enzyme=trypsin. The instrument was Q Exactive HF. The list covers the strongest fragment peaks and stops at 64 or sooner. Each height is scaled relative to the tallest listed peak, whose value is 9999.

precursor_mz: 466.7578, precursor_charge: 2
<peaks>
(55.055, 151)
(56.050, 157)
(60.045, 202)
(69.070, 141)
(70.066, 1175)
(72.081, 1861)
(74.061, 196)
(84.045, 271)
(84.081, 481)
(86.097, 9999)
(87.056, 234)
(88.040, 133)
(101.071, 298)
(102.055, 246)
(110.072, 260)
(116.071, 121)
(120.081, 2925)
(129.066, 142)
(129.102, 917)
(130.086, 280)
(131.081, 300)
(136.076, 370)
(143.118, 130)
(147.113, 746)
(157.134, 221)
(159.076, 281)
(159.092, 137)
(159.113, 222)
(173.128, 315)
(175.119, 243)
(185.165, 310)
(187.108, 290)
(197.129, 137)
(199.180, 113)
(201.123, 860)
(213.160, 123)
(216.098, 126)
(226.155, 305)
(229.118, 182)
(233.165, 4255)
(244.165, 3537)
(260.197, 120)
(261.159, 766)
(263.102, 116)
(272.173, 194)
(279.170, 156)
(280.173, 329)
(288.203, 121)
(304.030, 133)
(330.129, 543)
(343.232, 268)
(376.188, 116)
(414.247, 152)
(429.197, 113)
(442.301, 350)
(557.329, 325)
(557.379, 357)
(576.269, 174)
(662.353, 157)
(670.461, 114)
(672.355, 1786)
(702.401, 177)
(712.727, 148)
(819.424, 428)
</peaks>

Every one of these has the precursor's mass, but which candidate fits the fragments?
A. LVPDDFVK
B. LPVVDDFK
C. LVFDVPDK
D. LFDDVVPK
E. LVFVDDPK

LFDDVVPK, listed as D.

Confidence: 99%
Annotation: imm(L/I) 86.097; a_2 233.165; y_2 244.165; imm(F) 120.081; imm(V) 72.081; y_6 672.355; imm(P) 70.066; y_1-H2O 129.102; b_2 261.159; y_1 147.113; internal DDV 330.129; imm(K-NH3) 84.081; y_7 819.424; y_4 442.301; y_5 557.329; y_2-H2O 226.155; y_1-NH3 130.086; y_3 343.232; y_5²⁺ 279.170; internal VP 197.129; imm(D) 88.040; internal FD 263.102; b_3 376.188; internal DDVV 429.197